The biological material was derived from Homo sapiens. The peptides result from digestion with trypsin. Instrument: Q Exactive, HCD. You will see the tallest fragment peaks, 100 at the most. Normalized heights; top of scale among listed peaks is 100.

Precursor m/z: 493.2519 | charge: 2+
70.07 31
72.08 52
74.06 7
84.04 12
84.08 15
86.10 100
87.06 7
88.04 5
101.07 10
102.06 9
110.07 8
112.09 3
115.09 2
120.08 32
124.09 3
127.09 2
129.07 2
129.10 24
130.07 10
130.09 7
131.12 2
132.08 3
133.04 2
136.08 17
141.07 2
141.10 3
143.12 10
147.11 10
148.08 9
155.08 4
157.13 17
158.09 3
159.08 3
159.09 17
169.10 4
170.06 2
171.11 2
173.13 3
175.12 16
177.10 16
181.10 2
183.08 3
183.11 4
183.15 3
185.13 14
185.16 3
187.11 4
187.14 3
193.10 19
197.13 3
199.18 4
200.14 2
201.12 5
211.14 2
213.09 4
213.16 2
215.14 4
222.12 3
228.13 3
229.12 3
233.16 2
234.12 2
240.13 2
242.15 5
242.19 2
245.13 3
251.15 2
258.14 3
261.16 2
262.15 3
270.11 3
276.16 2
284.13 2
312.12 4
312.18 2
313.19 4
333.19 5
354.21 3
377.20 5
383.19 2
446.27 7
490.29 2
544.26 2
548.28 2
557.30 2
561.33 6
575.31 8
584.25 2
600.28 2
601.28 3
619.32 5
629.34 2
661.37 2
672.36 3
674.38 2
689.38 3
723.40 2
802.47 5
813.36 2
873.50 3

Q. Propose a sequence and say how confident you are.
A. [Gln->pyro-Glu]-QAEVELASR
ID confidence: almost certain, 99%

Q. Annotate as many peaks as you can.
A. 72.08 (imm(V)), 84.04 (a1), 86.10 (imm(L/I)), 101.07 (imm(Q)), 102.06 (imm(E)), 112.09 (imm(R-NH3)), 155.08 (a2), 158.09 (y1-NH3), 175.12 (y1), 183.08 (b2), 245.13 (y2-NH3), 262.15 (y2), 284.13 (a3), 312.12 (b3), 333.19 (y3), 446.27 (y4), 557.30 (y5-H2O), 575.31 (y5), 674.38 (y6)

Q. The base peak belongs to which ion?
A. That's imm(L/I) at m/z 86.10, in other words the immonium ion of leucine or isoleucine.

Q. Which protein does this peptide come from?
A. Plectin (PLEC, Q15149), residues 1649 to 1657.

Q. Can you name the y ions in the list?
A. y1, y2, y3, y4, y5 and y6.

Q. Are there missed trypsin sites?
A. Zero.